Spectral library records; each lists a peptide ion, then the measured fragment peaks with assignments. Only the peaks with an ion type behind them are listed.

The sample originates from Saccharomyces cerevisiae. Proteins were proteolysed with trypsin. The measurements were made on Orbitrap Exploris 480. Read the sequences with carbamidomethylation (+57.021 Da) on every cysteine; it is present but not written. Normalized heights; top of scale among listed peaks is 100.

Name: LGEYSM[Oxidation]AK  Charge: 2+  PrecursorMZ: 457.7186
801.344[100.00] <y7>
737.346[88.18] <y7-CH4SO>
171.113[58.89] <b2>
129.102[36.16] <y1-H2O>
615.282[36.06] <y5>
452.218[32.47] <y4>
551.286[27.61] <y5-CH4SO>
102.055[21.66] <immonium E>
388.220[20.85] <y4-CH4SO>
143.118[19.18] <a2>
147.113[18.25] <y1>
680.326[18.24] <y6-CH4SO>
744.325[18.01] <y6>
136.076[15.77] <immonium Y>
218.151[14.89] <y2>
300.157[14.17] <b3>
365.187[13.92] <y3>
130.086[12.76] <y1-NH3>
187.073[10.96] <int. GE>
301.185[9.52] <y3-CH4SO>
Match confidence: confident, 99%